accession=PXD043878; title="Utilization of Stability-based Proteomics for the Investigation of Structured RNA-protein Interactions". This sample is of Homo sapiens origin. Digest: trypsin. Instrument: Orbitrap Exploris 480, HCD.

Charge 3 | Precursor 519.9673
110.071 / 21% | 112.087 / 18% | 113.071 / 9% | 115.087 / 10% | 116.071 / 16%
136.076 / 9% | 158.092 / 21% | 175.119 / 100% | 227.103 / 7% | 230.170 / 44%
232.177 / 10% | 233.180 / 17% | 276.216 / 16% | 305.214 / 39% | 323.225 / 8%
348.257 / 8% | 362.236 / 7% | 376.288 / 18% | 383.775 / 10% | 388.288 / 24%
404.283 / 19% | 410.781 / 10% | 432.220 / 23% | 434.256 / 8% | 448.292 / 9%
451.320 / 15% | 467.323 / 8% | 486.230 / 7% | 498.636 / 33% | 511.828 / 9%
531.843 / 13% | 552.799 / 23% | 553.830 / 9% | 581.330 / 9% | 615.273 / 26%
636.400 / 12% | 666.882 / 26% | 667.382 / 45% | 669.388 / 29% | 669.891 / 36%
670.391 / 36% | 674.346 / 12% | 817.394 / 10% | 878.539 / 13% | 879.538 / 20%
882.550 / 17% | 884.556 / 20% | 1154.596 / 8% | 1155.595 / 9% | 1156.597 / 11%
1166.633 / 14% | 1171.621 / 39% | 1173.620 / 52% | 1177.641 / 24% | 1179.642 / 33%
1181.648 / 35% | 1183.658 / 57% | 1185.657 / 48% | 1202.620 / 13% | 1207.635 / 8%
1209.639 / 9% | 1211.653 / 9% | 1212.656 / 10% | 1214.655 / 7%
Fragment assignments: y(1) +R at 175.12, y(3) +QE at 432.22, y(5) +LE at 674.35, y(6)^2 +K[TMTpro] at 553.83, b(2) +[TMTpro]-M[Oxidation]K[TMTpro] at 884.56, y(1)-NH3 at 158.09, prec-CH4SO^3 at 498.64, imm(R-NH3) at 112.09, tag ion at 305.21
Best hit: [TMTpro]-M[Oxidation]K[TMTpro]LEQER (confidence 90%)
Modifications: a TMTpro tag on the N-terminus, oxidation on M1 and a TMTpro tag on K2
Theoretical neutral mass: 1556.8842 Da
Share of listed intensity explained: 21%
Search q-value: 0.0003
From protein: Arginine and glutamate-rich protein 1 (ARGLU1, Q9NWB6)
Residues: 238-244
Protein's organism: Homo sapiens